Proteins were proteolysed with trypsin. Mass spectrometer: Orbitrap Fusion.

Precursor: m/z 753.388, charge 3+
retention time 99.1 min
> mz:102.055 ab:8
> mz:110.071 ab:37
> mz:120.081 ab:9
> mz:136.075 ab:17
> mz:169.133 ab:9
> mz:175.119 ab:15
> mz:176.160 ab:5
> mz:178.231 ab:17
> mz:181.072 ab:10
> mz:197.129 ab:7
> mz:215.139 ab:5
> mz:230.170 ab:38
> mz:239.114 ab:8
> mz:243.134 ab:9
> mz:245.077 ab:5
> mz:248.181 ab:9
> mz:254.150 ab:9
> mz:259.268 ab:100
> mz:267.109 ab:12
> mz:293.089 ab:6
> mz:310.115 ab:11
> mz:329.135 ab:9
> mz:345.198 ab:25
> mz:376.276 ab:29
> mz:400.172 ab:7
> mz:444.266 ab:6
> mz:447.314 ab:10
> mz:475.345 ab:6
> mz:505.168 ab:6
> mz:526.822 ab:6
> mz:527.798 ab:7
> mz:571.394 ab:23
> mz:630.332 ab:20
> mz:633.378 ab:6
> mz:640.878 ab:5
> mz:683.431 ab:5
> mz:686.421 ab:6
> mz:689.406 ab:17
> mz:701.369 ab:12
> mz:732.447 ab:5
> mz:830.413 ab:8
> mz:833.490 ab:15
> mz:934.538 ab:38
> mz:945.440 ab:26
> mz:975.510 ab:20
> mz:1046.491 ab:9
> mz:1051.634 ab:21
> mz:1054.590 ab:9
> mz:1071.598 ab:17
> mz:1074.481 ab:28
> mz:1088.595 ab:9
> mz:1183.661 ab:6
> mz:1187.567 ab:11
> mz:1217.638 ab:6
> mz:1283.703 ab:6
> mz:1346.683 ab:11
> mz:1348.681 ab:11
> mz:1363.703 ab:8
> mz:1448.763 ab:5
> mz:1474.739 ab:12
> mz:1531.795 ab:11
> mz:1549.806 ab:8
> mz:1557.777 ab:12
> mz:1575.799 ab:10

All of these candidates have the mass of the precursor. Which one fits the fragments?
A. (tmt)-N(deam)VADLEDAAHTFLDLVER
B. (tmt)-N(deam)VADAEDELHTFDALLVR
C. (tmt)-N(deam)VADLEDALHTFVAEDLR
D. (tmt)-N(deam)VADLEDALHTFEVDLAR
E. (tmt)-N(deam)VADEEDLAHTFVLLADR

Which one? B, (tmt)-N(deam)VADAEDELHTFDALLVR. How many b and y ions match? 4 for A, 14 for B, 4 for C, 4 for D and 9 for E.

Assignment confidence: near certain
Peak labels: 102.06: immonium E; 110.07: immonium H; 120.08: immonium F; 175.12: y1; 230.17: cleaved tag; 345.20: b1; 444.27: b2; 571.39: y5; 630.33: b4; 686.42: y6; 701.37: b5; 830.41: b6; 833.49: y7; 934.54: y8; 945.44: b7; 1046.49: a8; 1071.60: y9; 1074.48: b8; 1187.57: b9